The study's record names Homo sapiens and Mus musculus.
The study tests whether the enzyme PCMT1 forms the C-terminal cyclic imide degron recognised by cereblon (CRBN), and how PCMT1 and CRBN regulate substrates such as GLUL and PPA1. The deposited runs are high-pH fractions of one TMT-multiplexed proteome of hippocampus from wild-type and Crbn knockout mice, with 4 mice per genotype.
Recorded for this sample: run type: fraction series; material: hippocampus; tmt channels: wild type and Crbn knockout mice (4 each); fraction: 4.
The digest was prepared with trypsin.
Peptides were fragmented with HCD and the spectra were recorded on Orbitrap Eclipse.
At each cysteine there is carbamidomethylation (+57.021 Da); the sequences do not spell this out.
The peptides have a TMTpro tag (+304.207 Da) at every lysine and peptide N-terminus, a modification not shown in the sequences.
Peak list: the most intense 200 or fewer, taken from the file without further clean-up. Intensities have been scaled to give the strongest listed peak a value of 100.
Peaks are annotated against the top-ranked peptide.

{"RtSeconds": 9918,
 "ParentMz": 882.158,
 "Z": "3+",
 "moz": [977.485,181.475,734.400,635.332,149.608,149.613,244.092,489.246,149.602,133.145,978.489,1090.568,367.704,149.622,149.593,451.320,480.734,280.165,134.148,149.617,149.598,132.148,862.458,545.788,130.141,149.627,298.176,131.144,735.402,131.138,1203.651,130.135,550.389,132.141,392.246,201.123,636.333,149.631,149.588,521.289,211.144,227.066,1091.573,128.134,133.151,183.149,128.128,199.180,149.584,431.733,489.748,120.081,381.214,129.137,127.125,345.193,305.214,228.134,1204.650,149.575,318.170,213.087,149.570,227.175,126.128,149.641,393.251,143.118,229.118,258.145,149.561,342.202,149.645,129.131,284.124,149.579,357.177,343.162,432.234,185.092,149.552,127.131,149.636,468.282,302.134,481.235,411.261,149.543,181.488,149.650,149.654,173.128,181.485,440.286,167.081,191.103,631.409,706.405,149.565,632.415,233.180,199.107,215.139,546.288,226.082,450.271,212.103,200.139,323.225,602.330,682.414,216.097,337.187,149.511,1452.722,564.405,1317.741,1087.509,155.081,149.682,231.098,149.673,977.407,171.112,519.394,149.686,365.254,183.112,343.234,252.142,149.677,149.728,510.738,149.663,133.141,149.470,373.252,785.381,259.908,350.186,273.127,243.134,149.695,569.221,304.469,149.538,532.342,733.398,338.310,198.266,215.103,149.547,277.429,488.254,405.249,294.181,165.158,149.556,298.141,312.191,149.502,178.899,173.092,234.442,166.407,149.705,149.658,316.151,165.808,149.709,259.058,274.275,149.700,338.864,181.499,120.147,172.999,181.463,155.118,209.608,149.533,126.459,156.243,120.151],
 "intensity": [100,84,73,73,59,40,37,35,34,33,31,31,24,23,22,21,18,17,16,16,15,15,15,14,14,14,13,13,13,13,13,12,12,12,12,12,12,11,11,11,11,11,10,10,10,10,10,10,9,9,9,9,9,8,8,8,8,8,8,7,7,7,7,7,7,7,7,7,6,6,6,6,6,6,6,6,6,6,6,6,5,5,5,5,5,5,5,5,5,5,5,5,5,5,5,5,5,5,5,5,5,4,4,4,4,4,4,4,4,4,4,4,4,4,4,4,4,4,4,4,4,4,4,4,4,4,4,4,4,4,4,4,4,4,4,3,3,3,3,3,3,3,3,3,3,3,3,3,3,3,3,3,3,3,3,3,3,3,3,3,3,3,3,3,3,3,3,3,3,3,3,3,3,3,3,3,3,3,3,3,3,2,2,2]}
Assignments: 126.13 is tag reporter, 127.13 is tag reporter, 127.13 is tag reporter, 128.13 is tag reporter, 128.13 is tag reporter, 129.13 is tag reporter, 129.14 is tag reporter, 130.14 is tag reporter, 130.14 is tag reporter, 131.14 is tag reporter, 131.14 is tag reporter, 132.14 is tag reporter, 132.15 is tag reporter, 133.14 is tag reporter, 133.15 is tag reporter, 133.15 is tag reporter, 134.15 is tag reporter, 173.09 is y2-H2O, 191.10 is y2, 258.15 is int SLG, 280.17 is int VTP-H2O, 294.18 is int TPL-H2O, 298.14 is int DVT-H2O, 298.18 is int VTP, 302.13 is y3-H2O, 305.21 is whole tag, 312.19 is int TPL, 316.15 is int DVT, 342.20 is int DLL, 343.16 is int ENV, 357.18 is int QDL, 392.25 is b1, 393.25 is b1 isotope, 411.26 is int VTPL, 468.28 is int PLSLG, 521.29 is b2, 635.33 is b3, 636.33 is b3 isotope, 706.41 is a4, 734.40 is b4, 735.40 is b4 isotope, 862.46 is b5, 977.49 is b6, 978.49 is b6 isotope, 1090.57 is b7, 1091.57 is b7 isotope, 1203.65 is b8, 1204.65 is b8 isotope
Hits:
1) SENVQDLLLLDVTPLSLGIETA (prob. 90%)
Elemental formula: C111[13C]7H199N25[15N]2O40
Bond coverage: 9 of 21
Order not fixed by the main ion series: L9-E20, T21-A22